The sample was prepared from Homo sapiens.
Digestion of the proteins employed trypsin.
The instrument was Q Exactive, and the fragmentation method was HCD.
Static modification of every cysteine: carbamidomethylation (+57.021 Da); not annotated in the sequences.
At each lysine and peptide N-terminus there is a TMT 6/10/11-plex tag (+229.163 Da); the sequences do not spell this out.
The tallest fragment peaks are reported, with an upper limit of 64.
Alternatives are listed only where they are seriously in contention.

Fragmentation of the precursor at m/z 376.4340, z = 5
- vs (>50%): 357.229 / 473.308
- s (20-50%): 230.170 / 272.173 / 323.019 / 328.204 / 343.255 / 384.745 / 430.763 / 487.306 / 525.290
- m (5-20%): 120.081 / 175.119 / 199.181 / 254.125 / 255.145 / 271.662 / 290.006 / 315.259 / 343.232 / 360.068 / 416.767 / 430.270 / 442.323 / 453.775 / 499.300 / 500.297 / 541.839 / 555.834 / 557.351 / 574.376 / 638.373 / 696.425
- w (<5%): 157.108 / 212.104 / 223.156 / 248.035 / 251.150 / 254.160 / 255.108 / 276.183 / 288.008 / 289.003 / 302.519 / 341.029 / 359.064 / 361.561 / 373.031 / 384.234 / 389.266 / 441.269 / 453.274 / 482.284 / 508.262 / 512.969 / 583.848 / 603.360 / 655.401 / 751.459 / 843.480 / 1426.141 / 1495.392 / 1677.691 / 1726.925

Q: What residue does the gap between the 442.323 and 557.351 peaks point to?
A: The difference is 115.028, which corresponds to aspartate (D), residue mass 115.027.

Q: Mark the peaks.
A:
357.23,b4++
328.20,y5++
384.75,y6++
525.29,y4-NH3
230.17,cleaved tag
272.17,y2
343.26,b1
430.76,b5++
487.31,b6++
557.35,b3
175.12,y1
638.37,y5-NH3
120.08,F immonium
315.26,a1
555.83,b7++
442.32,b2
271.66,y4++
255.15,y2-NH3
696.43,b4-NH3
223.16,int. LH-CO
453.27,y7++
251.15,int. LH
751.46,y6-NH3
302.52,y7+++
384.23,int. LNR
157.11,y1-H2O
655.40,y5
373.03,prec-NH3^5
254.16,y2-H2O
441.27,y10+++

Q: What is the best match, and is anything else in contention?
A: IVDRFLHLLNRPR
How sure: 99%

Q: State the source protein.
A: von Willebrand factor A domain-containing protein 8 (VWA8, A3KMH1), residues 790 to 802.

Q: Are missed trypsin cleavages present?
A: The missed-cleavage count is 1, with no cut after R4.

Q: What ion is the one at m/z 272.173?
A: At m/z 272.173: y2, corresponding to the last 2 residues (PR), charge 1+.